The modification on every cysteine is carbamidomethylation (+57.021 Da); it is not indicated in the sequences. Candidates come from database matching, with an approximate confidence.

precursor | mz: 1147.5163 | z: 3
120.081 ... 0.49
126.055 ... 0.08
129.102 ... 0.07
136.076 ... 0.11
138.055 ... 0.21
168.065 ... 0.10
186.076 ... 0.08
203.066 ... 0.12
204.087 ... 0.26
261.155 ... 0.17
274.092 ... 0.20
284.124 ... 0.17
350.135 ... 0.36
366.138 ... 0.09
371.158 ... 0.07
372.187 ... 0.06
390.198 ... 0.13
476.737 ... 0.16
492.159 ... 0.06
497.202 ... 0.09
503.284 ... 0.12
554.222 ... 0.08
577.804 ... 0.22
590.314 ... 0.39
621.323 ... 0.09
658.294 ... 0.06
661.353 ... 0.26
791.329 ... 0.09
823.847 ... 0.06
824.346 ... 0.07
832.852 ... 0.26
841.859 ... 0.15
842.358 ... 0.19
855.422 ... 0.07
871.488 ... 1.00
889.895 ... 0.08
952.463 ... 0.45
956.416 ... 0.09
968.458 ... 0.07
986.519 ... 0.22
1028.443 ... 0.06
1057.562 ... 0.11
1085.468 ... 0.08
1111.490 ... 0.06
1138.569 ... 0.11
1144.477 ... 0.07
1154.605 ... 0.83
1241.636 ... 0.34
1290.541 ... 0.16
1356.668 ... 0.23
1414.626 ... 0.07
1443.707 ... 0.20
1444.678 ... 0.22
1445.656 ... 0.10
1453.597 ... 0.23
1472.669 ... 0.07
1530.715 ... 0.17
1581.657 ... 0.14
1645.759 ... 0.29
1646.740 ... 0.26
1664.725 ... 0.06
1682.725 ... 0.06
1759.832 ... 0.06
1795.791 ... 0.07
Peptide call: SDFFGPSQEHSAYQTIDSSDSPADPLASLENK, probability 99%
PTMs: none; Theoretical neutral mass: 3439.5328 Da; Error: -1.7 ppm; Matched intensity: 71%; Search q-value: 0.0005; Source protein: Type-1 angiotensin II receptor-associated protein (Agtrap, Q642A2); Residues: 121-152; Observed mass: 3439.527 Da; Stretches of unproven order: S1-D2, P6-A12, P25-L26, N31-K32
Assigned peaks: {"imm F": 120.081, "y(1)-18": 129.102, "imm Y": 136.076, "b(2)": 203.066, "y(2)": 261.155, "int(PAD)": 284.124, "b(3)": 350.135, "int(DSPA)": 371.158, "y(3)-18": 372.187, "y(3)": 390.198, "b(4)": 497.202, "y(4)": 503.284, "b(5)": 554.222, "y(11)(2+)": 577.804, "y(5)": 590.314, "y(12)(2+)": 621.323, "y(6)": 661.353, "b(14)(2+)": 791.329, "b(15)-18(2+)": 832.852, "b(15)(2+)": 841.859, "b(15)(2+)+i": 842.358, "y(8)": 871.488, "b(16)-17(2+)": 889.895, "y(9)": 986.519, "y(10)": 1057.562, "y(11)": 1154.605, "y(12)": 1241.636, "b(12)": 1290.541, "y(13)": 1356.668, "y(14)": 1443.707, "b(13)": 1453.597, "y(28)(2+)": 1472.669, "y(15)": 1530.715, "b(14)": 1581.657, "y(16)": 1645.759, "b(15)": 1682.725, "b(16)": 1795.791}

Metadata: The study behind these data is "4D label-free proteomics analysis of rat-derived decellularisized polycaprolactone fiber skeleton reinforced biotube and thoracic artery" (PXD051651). Sample origin: Rattus norvegicus. Sample details: material: decellularized polycaprolactone fiber reinforced biotube. The digest was prepared with trypsin. Setup: Orbitrap Fusion, HCD.